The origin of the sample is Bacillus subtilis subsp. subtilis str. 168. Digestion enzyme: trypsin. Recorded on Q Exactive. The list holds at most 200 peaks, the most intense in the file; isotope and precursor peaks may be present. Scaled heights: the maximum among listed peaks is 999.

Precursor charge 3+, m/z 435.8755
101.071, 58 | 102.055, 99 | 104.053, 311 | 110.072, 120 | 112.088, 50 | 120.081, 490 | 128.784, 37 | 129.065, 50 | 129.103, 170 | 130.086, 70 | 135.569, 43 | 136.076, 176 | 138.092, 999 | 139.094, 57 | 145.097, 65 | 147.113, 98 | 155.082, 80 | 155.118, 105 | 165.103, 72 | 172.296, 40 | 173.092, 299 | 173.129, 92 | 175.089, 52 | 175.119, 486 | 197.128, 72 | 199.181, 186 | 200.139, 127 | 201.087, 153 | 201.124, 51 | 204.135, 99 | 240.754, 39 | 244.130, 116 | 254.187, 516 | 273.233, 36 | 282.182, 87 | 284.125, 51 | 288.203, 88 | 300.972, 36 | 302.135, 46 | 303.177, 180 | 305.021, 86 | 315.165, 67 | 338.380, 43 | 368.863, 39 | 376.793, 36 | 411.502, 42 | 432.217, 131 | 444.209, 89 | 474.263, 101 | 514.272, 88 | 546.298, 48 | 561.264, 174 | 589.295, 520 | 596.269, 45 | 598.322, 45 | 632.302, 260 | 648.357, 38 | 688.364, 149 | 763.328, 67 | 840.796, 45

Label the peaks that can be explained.
101.071 Q immonium; 102.055 E immonium; 104.053 M immonium; 112.088 R-NH3 immonium; 173.092 a_2; 175.119 y_1; 201.087 b_2; 244.130 internal TAA; 284.125 b_3-H2O; 302.135 b_3; 303.177 y_2; 432.217 y_3; 444.209 b_5; 561.264 y_4; 632.302 y_5

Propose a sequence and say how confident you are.
* AETAAVMAEEQR [99%]

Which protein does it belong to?
Phage shock protein A homolog (ydjF, P54617), residues 45 to 56.

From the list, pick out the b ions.
b2, b3 and b5.

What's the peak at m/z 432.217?
It is y_3 at m/z 432.217: the last 3 residues (EQR), charge 1+.